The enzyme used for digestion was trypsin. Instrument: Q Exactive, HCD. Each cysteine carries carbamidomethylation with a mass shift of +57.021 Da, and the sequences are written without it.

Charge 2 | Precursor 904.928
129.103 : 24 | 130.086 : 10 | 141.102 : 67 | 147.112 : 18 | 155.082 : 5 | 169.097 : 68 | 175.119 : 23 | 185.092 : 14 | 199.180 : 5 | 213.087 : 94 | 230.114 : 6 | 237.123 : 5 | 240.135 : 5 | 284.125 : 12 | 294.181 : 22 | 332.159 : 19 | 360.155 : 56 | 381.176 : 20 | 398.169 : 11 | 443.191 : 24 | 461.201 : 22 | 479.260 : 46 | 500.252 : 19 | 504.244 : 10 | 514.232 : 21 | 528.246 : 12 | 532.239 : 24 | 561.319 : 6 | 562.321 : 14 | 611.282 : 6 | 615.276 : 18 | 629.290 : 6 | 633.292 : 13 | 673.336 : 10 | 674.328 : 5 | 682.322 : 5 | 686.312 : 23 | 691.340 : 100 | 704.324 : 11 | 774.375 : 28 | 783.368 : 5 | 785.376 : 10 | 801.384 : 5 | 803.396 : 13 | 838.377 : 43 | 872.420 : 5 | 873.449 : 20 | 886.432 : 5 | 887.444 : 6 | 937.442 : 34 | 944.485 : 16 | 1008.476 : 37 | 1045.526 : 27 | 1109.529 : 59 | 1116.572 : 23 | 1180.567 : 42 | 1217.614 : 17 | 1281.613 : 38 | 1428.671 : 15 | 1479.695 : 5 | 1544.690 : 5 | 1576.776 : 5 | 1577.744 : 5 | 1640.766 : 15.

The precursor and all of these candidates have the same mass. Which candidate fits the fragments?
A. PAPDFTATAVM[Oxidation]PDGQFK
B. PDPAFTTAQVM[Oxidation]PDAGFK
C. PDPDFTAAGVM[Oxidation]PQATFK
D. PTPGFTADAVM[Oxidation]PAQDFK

A fits best. Matched b and y ions by option: 18 for A, 11 for B, 3 for C and 3 for D.

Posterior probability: 0.99
Identified fragments:
147.11 y1
294.18 y2
479.26 y4
691.34 y6
838.38 y7
937.44 y8
1008.48 y9
1109.53 y10
1180.57 y11
1281.61 y12
1428.67 y13
1640.77 y15
169.10 b2
381.18 b4
528.25 b5
629.29 b6
801.38 b8
872.42 b9
129.10 y1-H2O
130.09 y1-NH3
673.34 y6-H2O
774.38 y7-CH4SO
873.45 y8-CH4SO
944.49 y9-CH4SO
1045.53 y10-CH4SO
1116.57 y11-CH4SO
1217.61 y12-CH4SO
611.28 b6-H2O
682.32 b7-H2O
783.37 b8-H2O
141.10 a2
500.25 a5
185.09 internal PD-CO
213.09 internal PD
284.13 internal APD
360.16 internal PDF
398.17 internal PDGQ
461.20 internal PDFT
532.24 internal PDFTA
633.29 internal PDFTAT